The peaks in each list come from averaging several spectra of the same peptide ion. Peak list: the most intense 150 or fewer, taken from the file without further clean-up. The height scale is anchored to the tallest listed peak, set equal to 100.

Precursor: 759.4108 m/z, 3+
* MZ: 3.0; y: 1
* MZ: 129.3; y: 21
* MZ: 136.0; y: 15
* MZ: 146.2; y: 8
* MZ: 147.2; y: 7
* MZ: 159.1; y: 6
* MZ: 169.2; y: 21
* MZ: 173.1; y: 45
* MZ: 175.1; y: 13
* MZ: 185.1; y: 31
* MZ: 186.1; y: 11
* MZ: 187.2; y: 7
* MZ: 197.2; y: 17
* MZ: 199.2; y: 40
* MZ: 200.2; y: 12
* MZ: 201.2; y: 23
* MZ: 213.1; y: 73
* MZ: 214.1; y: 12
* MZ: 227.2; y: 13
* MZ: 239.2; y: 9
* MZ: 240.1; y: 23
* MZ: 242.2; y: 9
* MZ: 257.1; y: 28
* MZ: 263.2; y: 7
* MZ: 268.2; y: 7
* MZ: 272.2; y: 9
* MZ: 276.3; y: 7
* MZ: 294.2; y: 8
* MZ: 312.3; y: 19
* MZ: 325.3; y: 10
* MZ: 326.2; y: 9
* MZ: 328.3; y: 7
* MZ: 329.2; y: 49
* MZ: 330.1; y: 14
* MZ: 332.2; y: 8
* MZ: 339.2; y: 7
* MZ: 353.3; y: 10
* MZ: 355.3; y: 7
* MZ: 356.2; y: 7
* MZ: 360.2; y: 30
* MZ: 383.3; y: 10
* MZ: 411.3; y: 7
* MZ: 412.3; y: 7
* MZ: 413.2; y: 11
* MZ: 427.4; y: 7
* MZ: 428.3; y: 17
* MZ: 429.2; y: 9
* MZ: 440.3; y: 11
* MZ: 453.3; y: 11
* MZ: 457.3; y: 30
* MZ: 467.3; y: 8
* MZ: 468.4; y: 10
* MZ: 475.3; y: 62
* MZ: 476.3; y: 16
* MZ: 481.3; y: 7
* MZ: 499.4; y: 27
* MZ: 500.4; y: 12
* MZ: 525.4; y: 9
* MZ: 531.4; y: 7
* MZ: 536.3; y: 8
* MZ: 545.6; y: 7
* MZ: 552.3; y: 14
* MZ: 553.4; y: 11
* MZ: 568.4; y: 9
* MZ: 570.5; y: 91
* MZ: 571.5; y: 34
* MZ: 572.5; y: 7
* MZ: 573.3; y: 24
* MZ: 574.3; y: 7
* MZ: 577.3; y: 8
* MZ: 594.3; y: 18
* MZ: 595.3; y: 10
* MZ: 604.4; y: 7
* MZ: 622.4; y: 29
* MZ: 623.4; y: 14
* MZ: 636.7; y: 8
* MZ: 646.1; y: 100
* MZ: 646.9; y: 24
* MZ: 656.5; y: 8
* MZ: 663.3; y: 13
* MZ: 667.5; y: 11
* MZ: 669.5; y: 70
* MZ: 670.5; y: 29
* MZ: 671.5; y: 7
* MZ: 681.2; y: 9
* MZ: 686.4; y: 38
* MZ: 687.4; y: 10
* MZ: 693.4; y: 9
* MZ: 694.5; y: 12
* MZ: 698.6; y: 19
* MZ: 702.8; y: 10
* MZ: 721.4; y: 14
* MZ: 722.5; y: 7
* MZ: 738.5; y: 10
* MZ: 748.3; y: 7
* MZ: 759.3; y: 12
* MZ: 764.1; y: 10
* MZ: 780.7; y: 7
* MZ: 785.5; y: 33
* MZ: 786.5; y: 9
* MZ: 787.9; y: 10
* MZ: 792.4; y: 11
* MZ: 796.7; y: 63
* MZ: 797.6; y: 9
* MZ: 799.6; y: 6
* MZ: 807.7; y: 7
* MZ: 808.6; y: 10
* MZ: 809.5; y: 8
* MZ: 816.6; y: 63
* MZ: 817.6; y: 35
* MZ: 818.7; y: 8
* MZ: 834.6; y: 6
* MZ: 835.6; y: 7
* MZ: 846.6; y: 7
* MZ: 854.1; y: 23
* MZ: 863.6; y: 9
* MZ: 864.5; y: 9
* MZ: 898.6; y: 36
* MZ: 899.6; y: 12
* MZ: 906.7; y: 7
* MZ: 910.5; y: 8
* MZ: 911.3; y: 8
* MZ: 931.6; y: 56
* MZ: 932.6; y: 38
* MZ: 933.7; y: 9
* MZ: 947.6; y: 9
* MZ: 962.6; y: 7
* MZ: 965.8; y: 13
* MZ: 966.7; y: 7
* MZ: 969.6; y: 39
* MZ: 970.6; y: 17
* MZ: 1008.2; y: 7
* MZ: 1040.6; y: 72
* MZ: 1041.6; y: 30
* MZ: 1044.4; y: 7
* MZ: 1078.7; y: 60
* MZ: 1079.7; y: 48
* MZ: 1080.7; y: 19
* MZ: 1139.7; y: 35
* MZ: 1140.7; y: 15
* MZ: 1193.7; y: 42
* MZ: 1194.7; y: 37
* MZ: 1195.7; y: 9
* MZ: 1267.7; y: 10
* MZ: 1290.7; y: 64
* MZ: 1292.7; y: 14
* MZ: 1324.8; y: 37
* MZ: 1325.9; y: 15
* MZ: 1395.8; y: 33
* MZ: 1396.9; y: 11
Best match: SLQQIDPVAGQVAALVLC[Carbamidomethyl]HTR
Match confidence: 99%
Not ruled out: none
Modifications: carbamidomethylation on C18
Molecular formula: C98H166N30O30S
Matched intensity: 34%
Bonds covered: 19 of 20
Order not fixed by the main ion series: S1-L2
Matched peaks: 570.5 b5 or y10++, 1040.6 y9, 796.7 y15++, 329.2 b3, 173.1 a2, 969.6 y8, 686.4 y5, 1324.8 y12, 898.6 y7, 1139.7 y10, 785.5 y6, 1395.8 y13, 1041.6 y9 13C, 457.3 b4, 499.4 y14+++, 573.3 y4, 854.1 y16++, 201.2 b2, 698.6 y13++, 312.3 b3-NH3, 970.6 y8 13C, 1325.9 y12 13C, 1140.7 y10 13C, 663.3 y12++, 175.1 y1, 899.6 y7 13C, 413.2 y3, 1396.9 y13 13C, 667.5 b6-H2O, 440.3 b4-NH3, 687.4 y5 13C, 1267.7 y11, 864.5 b8-NH3, 786.5 y6 13C, 863.6 b8-H2O, 574.3 y4 13C, 276.3 y2

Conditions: The biological source of the sample is Zea mays. MS/MS fragmentation: HCD. Low-resolution MS/MS; allow 0.5 m/z on fragment masses.